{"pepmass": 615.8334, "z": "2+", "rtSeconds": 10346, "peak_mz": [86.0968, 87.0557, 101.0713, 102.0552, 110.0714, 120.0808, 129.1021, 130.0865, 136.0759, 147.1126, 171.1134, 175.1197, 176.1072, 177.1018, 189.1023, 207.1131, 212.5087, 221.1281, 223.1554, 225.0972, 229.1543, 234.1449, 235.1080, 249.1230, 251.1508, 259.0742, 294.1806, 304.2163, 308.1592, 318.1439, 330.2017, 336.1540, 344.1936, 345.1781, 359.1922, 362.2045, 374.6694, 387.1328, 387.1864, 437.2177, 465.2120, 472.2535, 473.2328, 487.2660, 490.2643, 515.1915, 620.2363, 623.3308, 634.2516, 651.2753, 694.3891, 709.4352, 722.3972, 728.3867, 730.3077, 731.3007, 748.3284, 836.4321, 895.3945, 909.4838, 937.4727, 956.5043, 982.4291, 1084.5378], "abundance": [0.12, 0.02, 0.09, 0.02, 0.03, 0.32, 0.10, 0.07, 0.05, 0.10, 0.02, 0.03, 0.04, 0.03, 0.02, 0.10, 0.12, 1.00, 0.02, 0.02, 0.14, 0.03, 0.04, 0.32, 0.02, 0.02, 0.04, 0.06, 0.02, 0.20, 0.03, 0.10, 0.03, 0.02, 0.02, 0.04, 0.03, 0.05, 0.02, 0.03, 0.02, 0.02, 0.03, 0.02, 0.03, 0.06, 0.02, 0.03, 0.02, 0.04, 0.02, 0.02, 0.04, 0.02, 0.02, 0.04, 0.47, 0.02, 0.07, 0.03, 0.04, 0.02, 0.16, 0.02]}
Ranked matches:
  RVGFYVNTFK, probability 99%
Molecular formula: C59H87N15O14; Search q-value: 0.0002; Observed mass: 1229.652 Da; Order taken from the database: R1-Y5
Interpreted peaks: immonium F = 120.0808, y1 = 147.1126, y1-H2O = 129.1021, y1-NH3 = 130.0865, immonium Y = 136.0759, y2 = 294.1806, b8 = 937.4727, b6 = 722.3972, b5 = 623.3308, b7 = 836.4321, immonium N = 87.0557, b9 = 1084.5378

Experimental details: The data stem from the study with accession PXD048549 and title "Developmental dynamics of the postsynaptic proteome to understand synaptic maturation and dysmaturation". Species in the dataset: Callithrix jacchus and Mus musculus. Sample details: health: normal; time: adult; extract: postsynaptic density fraction. The proteins had been digested by trypsin. How were the spectra acquired? On Q Exactive HF-X, using HCD.